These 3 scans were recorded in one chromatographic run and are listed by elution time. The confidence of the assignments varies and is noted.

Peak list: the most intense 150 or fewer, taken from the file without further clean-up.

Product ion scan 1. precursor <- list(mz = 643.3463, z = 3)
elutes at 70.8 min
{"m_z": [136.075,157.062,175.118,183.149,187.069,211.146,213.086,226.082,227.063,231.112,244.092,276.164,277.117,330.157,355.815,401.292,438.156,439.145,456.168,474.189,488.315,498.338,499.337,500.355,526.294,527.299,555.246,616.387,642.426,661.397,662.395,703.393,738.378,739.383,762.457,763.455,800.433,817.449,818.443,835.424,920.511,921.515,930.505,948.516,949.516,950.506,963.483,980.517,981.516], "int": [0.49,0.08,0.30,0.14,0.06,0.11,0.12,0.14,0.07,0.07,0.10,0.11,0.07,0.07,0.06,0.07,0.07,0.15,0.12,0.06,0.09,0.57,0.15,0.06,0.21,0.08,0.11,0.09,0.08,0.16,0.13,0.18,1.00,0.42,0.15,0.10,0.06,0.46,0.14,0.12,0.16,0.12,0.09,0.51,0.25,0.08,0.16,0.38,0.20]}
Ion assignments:
m/z 175.118: y1 +R
m/z 276.164: y2 +T
m/z 488.315: y4 +LV
m/z 616.387: y5 +Q
m/z 703.393: y6 +S
m/z 817.449: y7 +N
m/z 980.517: y8 +Y
m/z 526.294: b4
m/z 738.378: b6 +PD
m/z 835.424: b7 +P
m/z 948.516: b8 +L
m/z 800.433: y7-17
m/z 963.483: y8-17
m/z 930.505: b8-18
m/z 920.511: a8
m/z 213.086: int(PD)
m/z 136.075: Imm-Y
m/z 527.299: b4 isotope
m/z 739.383: b6 isotope
m/z 921.515: a8 isotope
m/z 949.516: b8 isotope
m/z 981.516: y8 isotope
Putative IDs:
1. [Acetyl]-RDVLPDPLYNSQLVTR, leaning

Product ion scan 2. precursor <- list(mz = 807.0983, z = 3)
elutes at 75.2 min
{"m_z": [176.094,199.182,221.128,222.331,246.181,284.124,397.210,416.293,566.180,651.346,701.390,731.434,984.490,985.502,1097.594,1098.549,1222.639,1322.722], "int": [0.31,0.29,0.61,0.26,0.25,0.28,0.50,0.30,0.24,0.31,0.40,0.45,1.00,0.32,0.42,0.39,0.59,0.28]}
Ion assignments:
m/z 246.181: y2 +VK
m/z 416.293: y4 +AV
m/z 731.434: y7 +SDI
m/z 1222.639: y12
m/z 701.390: b7
m/z 984.490: b10 +PGE
m/z 1097.594: b11 +I
m/z 284.124: int(PGE)
m/z 397.210: int(PGEI)
m/z 985.502: b10 isotope
Putative IDs:
1. LSDGTKVPGEIVGADTFSDIAVVK with an M+1 precursor, fairly confident
Formula: C107H176N26O37
Intensity explained: 63%
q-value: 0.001
Source protein: Serine protease (SP_2239, A0A0H2US63)

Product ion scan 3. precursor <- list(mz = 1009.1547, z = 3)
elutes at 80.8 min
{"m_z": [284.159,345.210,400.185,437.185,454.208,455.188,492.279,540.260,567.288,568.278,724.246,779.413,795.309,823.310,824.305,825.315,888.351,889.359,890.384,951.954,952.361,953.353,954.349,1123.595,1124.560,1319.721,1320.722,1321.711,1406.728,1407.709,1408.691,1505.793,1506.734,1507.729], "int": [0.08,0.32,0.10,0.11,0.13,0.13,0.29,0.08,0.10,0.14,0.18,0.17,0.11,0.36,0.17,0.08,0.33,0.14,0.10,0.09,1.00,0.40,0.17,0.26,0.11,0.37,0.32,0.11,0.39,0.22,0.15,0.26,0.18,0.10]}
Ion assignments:
m/z 345.210: y3 +PTK
m/z 492.279: y4 +F
m/z 779.413: y7 +SSI
m/z 1123.595: y11
m/z 1319.721: y13 +PV
m/z 1406.728: y14 +S
m/z 1505.793: y15 +V
m/z 284.159: int(VSP)
m/z 567.288: int(PANGNI)
m/z 1320.722: y13 isotope
Putative IDs:
1. MM[Oxidation]GDGFAVEPANGNIVSPVSGTVSSIFPTK, doubtful
2. M[Oxidation]MGDGFAVEPANGNIVSPVSGTVSSIFPTK, doubtful
The site of the modification is ambiguous.

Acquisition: The biological material was derived from Streptococcus pneumoniae TIGR4. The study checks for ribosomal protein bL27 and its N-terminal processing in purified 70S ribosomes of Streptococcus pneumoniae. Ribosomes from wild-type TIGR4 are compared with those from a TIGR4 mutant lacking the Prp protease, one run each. Conditions of this sample: strain: TIGR4; material: purified 70S ribosome; genotype: wild type; extract: in-gel trypsin digest, three gel slices. The peptides result from digestion with trypsin. Instrument: Q Exactive HF.